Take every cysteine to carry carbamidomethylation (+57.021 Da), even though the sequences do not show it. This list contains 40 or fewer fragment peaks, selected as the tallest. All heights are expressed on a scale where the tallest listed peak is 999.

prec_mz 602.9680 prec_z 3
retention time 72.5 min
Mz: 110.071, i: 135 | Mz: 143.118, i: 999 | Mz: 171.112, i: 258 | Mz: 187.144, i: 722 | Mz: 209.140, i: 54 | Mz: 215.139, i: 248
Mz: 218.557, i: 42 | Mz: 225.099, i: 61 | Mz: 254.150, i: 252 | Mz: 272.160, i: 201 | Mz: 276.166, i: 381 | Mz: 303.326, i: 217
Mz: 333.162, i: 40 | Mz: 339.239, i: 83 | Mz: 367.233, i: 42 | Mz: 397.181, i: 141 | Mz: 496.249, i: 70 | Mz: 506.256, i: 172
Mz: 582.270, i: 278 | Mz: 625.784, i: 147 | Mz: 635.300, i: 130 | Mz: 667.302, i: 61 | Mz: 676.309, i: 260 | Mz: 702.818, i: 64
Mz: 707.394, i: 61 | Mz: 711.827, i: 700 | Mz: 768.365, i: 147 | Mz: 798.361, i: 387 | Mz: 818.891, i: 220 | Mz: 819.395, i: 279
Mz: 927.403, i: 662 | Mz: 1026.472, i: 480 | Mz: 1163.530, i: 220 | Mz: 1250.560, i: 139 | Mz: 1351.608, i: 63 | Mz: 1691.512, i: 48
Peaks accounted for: y2 +TR at 276.166 | y4 +TE at 506.256 | y5 +E at 635.300 | y6 +Y at 798.361 | y7 +E at 927.403 | y8 +V at 1026.472 | y9 +H at 1163.530 | y9²⁺ at 582.270 | y10 +S at 1250.560 | y10²⁺ at 625.784 | y11 +T at 1351.608 | y11²⁺ at 676.309 | y12²⁺ +A at 711.827 | y13²⁺ +I at 768.365 | y14²⁺ +T at 818.891 | b2 +GI at 171.112 | b3 +T at 272.160 | y11-H2O²⁺ at 667.302 | y12-H2O²⁺ at 702.818 | b3-H2O at 254.150 | b4-H2O at 367.233 | a2 at 143.118 | int(IT-CO) at 187.144 | int(IT) at 215.139 | int(SH) at 225.099 | int(ATSH) at 397.181 | imm H at 110.071 | y14²⁺ 13C at 819.395
Peptide call: GITIATSHVEYETETR
Est. probability: 0.99
Runners-up: n/a
Mods: none | Chemical formula: C77H123N21O29 | Theoretical neutral mass: 1805.8796 Da | Error: +1.4 ppm | Intensity explained: 93% | Cleavages seen: 12 of 15 | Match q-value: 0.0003 | Order not shown by the fragments: G1-I2, T13-E14, T15-R16

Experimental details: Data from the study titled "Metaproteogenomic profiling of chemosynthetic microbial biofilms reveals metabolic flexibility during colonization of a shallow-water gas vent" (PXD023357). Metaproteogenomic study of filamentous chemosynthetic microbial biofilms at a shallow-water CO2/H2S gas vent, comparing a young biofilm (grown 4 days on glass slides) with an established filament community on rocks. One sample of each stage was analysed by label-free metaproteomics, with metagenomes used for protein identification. Conditions of this sample: organism: microbial mat metagenome (Epsilon- and Gammaproteobacteria); material: filamentous microbial biofilm; setting: shallow-water marine gas vent, about 3 m depth; extract: total protein, Laemmli buffer and urea, in-gel trypsin digest; method: label-free nanoLC-MS/MS, C18, Q Exactive HF, data-dependent acquisition. The proteins had been digested by trypsin.